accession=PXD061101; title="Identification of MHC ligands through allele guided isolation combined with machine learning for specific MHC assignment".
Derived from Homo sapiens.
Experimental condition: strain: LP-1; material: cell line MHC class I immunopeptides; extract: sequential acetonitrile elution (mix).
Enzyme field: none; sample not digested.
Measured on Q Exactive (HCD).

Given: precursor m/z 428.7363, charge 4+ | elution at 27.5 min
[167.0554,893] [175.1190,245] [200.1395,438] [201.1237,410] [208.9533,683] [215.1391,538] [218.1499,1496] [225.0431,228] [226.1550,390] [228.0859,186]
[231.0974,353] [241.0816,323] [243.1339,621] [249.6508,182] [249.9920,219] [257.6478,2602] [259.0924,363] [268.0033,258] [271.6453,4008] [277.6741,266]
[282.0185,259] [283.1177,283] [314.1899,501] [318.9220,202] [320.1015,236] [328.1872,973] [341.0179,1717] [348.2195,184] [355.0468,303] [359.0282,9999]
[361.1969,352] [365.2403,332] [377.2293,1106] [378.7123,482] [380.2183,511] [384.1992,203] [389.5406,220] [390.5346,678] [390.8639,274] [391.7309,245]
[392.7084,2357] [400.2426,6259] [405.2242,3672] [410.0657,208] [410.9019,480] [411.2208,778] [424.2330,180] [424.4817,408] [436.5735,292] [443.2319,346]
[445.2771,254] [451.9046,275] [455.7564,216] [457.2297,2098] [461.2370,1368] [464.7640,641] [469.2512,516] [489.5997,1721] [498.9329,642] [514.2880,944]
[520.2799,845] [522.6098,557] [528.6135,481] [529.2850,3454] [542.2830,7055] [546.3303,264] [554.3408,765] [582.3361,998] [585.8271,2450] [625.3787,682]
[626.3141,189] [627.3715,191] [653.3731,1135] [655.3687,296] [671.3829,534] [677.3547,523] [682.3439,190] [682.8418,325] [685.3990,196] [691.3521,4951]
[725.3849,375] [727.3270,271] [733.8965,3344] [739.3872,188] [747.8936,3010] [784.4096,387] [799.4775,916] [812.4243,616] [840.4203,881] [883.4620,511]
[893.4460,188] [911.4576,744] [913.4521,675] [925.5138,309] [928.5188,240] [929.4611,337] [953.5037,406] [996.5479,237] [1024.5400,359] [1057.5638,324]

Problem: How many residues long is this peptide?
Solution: Length: 15 residues.

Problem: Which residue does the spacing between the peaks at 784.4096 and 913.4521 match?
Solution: Delta = 129.0425; match: glutamate (E) (residue mass 129.0426).

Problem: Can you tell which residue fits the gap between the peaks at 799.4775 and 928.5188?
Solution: Gap of 129.0413 observed, consistent with residue mass 129.0426 for glutamate (E).

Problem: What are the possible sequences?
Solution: {"RTFHIEEPRTGGLAK": "99%"}

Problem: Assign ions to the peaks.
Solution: 542.2830 b4, 400.2426 y8 2+, 691.3521 b12 2+, 271.6453 b4 2+, 405.2242 b3, 529.2850 y10 2+, 747.8936 b13 2+, 585.8271 y11 2+, 392.7084 b6 2+, 457.2297 b7 2+, 218.1499 y2, 461.2370 b12 3+, 377.2293 a3, 582.3361 internal PRTGGL, 328.1872 b5 2+, 514.2880 a4, 799.4775 y8, 520.2799 y10-H2O 2+, 913.4521 b7, 498.9329 b13 3+, 464.7640 y9 2+, 243.1339 internal IE, 522.6098 b14 3+, 215.1391 internal IE-CO, 469.2512 internal PRTGG, 200.1395 y2-H2O, 201.1237 y2-NH3, 424.4817 prec-NH3 4+, 784.4096 b6, 259.0924 internal EE, 231.0974 internal EE-CO, 682.8418 b12-NH3 2+, 1057.5638 y10, 241.0816 internal EE-H2O, 655.3687 b5, 436.5735 y12 3+, 445.2771 y5, 391.7309 y8-NH3 2+, 928.5188 y9, 389.5406 b9 3+, 455.7564 y9-H2O 2+, 384.1992 b6-NH3 2+, 685.3990 y7-NH3, 627.3715 a5, 682.3439 b12-H2O 2+, 739.3872 b13-NH3 2+, 424.2330 prec-H2O 4+

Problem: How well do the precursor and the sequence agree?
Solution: Calc. m/z 428.7364, error -0.3 ppm.